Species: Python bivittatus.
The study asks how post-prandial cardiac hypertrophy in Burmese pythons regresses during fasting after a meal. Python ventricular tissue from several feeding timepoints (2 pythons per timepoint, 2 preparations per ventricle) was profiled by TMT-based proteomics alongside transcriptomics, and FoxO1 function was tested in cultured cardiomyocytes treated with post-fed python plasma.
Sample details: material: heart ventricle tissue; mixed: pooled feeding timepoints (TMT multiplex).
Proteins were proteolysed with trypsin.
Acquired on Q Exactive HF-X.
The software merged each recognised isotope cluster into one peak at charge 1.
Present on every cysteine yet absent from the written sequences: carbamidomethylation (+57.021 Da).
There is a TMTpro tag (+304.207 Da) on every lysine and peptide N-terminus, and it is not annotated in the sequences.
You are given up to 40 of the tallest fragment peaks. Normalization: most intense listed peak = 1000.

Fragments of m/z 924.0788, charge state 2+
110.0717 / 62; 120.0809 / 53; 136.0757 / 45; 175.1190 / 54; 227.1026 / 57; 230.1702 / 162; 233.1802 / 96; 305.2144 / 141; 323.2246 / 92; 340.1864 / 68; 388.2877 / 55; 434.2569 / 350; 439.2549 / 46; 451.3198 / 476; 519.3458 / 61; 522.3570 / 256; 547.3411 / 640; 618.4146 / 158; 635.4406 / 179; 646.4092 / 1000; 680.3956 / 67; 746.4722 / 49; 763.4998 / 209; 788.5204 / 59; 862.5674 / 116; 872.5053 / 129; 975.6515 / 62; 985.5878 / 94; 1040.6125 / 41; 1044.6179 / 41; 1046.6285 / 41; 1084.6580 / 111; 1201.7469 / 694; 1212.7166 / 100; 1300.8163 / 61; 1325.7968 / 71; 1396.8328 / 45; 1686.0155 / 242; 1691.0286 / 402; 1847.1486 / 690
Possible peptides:
1. ELVPELVQLAK: 99%
Molecular formula: C73[13C]14H149N15[15N]4O23; Monoisotopic mass: 1846.1425 Da; Error: +0.3 ppm; Matched intensity: 80%; Bonds covered: 9 of 10; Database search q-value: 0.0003; Organism: Python bivittatus; Residues whose order the peaks leave open: P4-E5
Interpreted peaks:
110.0717 / 62 unknown; 120.0809 / 53 unknown; 136.0757 / 45 unknown; 175.1190 / 54 unknown; 227.1026 / 57 int(PE); 230.1702 / 162 unknown; 233.1802 / 96 unknown; 305.2144 / 141 intact tag; 323.2246 / 92 unknown; 340.1864 / 68 int(PEL); 388.2877 / 55 unknown; 434.2569 / 350 b1; 439.2549 / 46 int(LVPE); 451.3198 / 476 y1; 519.3458 / 61 a2; 522.3570 / 256 y2; 547.3411 / 640 b2; 618.4146 / 158 a3; 635.4406 / 179 y3; 646.4092 / 1000 b3; 680.3956 / 67 int(PELVQL); 746.4722 / 49 y4-NH3; 763.4998 / 209 y4; 788.5204 / 59 unknown; 862.5674 / 116 y5; 872.5053 / 129 b5; 975.6515 / 62 y6; 985.5878 / 94 b6; 1040.6125 / 41 unknown; 1044.6179 / 41 unknown; 1046.6285 / 41 unknown; 1084.6580 / 111 b7; 1201.7469 / 694 y8; 1212.7166 / 100 b8; 1300.8163 / 61 y9; 1325.7968 / 71 b9; 1396.8328 / 45 b10; 1686.0155 / 242 unknown; 1691.0286 / 402 unknown; 1847.1486 / 690 p